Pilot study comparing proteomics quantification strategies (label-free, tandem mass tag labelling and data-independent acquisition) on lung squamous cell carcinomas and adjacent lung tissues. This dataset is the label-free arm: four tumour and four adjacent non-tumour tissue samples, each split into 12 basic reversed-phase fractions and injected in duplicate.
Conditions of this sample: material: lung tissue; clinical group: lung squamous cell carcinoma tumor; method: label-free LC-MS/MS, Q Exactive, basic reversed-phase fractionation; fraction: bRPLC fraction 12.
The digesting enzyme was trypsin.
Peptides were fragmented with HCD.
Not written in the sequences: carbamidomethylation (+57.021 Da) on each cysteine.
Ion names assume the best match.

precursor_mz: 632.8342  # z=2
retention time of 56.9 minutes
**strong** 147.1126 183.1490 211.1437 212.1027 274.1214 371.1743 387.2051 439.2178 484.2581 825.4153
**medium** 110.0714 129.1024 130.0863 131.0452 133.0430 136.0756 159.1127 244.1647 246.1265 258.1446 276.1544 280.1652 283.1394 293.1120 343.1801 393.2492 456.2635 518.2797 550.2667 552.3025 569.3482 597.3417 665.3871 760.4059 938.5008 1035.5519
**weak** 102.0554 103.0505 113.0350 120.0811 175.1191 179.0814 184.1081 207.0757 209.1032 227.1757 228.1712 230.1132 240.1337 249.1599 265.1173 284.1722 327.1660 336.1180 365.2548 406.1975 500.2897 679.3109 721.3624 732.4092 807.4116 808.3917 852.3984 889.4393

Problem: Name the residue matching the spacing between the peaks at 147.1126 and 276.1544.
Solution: Here the gap is 129.0418, a match for glutamate (E) with its residue mass of 129.0426.

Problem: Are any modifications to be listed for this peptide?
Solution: Yes, the peptide bears carbamylation on the N-terminus.

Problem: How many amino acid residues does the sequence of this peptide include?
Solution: 10 residues.

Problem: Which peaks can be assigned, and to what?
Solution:
E immonium: 102.06
a1: 103.05
y1-H2O: 129.10
y1-NH3: 130.09
b1: 131.05
C(cam) immonium: 133.04
Y immonium: 136.08
y1: 147.11
b2-H2O: 212.10
b2: 230.11
y2-H2O: 258.14
y2: 276.15
b3: 327.17
internal PLC: 371.17
internal LCI: 387.21
internal LYE: 406.20
y3: 439.22
internal PLCI: 484.26
internal LCIL: 500.29
y8^2+: 518.28
internal CILY: 550.27
y4: 552.30
internal PLCIL: 597.34
y5: 665.39
internal PLCILY: 760.41
y6-H2O: 807.41
y6-NH3: 808.39
y6: 825.42
y7: 938.50
y8: 1035.55

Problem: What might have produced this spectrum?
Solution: (+43.01)-SVPLCILYEK (prob. 99%)